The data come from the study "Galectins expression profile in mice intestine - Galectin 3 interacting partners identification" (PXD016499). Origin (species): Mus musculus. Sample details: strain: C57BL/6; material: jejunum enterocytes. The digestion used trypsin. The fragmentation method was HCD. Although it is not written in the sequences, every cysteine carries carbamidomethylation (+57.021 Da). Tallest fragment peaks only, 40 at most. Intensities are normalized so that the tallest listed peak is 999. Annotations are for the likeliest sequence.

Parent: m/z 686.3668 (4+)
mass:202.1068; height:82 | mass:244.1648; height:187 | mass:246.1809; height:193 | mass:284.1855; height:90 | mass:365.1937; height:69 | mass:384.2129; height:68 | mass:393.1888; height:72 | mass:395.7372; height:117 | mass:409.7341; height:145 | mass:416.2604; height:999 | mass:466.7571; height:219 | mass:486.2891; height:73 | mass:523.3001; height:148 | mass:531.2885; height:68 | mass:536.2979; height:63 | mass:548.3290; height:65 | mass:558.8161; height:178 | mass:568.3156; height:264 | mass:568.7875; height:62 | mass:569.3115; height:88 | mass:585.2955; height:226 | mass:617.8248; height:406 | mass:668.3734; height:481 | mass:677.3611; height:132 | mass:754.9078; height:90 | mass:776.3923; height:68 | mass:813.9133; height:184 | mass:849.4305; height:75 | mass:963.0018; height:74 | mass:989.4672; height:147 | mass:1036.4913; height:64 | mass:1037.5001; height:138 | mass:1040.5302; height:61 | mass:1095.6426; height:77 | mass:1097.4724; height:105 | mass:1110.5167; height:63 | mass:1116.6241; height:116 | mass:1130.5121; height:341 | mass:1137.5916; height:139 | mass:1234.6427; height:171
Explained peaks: 246.1809 [y(2) +VK], 1040.5302 [y(9)], 1137.5916 [y(10) +P], 1234.6427 [y(11) +P], 617.8248 [y(11)++], 813.9133 [y(15)++], 849.4305 [y(16)++ +A], 963.0018 [y(18)++ +NL], 568.3156 [b(5)], 409.7341 [b(7)++ +LH], 466.7571 [b(8)++ +N], 523.3001 [b(9)++ +L], 1116.6241 [b(10) +A], 558.8161 [b(10)++], 754.9078 [b(14)++], 677.3611 [b(13)-H2O++], 365.1937 [int LHN], 393.1888 [int PGTH]
Best hit: RKPADLHNLAPGTHPPFLTFNGDVK
Certainty: 0.90
Lower-ranked matches: none found
PTMs: none; Chemical formula: C125H192N36O34; Theoretical neutral mass: 2741.4402 Da; Precursor mass error: -0.8 ppm; Bond coverage: 9 of 24; From protein: Chloride intracellular channel protein 5 (Clic5, Q8BXK9); Position in protein: 58-82; Neutral mass: 2741.438 Da; Residues whose order the peaks leave open: R1-D5, L6-H7, P11-H14, F17-D23, V24-K25